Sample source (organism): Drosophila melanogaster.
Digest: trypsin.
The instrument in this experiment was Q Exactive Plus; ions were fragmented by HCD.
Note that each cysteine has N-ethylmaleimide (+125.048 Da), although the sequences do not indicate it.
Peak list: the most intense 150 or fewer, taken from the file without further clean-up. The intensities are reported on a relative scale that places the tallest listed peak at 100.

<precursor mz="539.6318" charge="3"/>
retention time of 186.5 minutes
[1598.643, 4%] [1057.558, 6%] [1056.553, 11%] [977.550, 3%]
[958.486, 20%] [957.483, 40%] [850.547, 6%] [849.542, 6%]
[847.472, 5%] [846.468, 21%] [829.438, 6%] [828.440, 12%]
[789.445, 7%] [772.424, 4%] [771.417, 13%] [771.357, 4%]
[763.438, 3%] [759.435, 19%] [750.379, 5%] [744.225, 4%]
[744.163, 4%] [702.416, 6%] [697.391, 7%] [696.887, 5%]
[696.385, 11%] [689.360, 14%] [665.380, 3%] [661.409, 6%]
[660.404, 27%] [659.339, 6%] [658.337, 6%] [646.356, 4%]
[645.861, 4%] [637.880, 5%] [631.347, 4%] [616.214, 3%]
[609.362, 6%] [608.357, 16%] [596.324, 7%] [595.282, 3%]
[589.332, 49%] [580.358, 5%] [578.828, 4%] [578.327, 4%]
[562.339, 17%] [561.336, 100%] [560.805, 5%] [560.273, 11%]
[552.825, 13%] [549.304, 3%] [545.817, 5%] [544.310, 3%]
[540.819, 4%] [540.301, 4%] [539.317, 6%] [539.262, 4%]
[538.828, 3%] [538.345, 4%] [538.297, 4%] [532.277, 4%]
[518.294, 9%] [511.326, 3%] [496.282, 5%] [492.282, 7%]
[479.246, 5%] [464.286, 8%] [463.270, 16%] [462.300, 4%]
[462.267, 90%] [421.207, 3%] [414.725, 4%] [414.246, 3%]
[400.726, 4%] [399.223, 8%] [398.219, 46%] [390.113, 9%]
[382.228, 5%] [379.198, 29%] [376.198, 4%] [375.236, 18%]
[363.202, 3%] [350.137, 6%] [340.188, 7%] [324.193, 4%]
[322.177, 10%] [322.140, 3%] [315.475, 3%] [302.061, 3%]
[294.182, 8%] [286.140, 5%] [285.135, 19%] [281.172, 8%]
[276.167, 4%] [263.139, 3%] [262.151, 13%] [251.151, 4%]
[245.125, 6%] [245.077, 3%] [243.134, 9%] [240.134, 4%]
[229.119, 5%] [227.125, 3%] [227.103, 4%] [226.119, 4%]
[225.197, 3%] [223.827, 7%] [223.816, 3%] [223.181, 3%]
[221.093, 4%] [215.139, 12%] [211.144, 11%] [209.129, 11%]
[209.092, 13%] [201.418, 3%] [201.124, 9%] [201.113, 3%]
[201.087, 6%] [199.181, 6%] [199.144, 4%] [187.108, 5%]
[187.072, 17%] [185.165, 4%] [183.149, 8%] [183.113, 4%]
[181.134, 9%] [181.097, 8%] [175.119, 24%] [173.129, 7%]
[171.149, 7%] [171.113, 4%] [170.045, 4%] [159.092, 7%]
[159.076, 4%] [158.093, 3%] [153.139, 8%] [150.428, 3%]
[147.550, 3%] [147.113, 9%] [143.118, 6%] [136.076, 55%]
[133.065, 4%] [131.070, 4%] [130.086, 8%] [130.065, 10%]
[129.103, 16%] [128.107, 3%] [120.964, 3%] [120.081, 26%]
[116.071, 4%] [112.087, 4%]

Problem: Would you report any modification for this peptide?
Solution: No modifications to list.

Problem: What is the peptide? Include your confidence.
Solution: FHIPLYGEVVSLSR
Conf.: very high, 99%
Not ruled out: none close

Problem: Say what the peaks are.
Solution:
  112.087 imm(R-NH3)
  120.081 imm(F)
  136.076 imm(Y)
  158.093 y1-NH3
  159.076 int GE-CO
  171.149 int VV-CO
  173.129 int SL-CO
  175.119 y1
  183.113 int SL-H2O
  183.149 int IP-CO
  187.072 int GE
  187.108 int VS
  199.144 int VV
  201.124 int SL
  211.144 int IP
  221.093 int YG
  229.119 int EV
  245.125 y2-NH3
  251.151 int HI
  262.151 y2
  281.172 y5++
  285.135 b2
  286.140 int GEV
  350.137 int YGE
  375.236 y3
  398.219 b3
  399.223 b3 isotope
  414.725 b7++
  462.267 y4
  463.270 y4 isotope
  479.246 b8++
  544.310 y5-NH3
  560.273 int PLYGE
  561.336 y5
  562.339 y5 isotope
  580.358 a5
  608.357 b5
  609.362 b5 isotope
  659.339 int PLYGEV
  660.404 y6
  661.409 y6 isotope
  771.417 b6
  772.424 b6 isotope
  789.445 y7
  828.440 b7
  829.438 b7 isotope
  846.468 y8
  847.472 y8 isotope
  957.483 b8
  958.486 b8 isotope
  1056.553 b9
  1057.558 b9 isotope

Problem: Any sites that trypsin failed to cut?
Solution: There are none.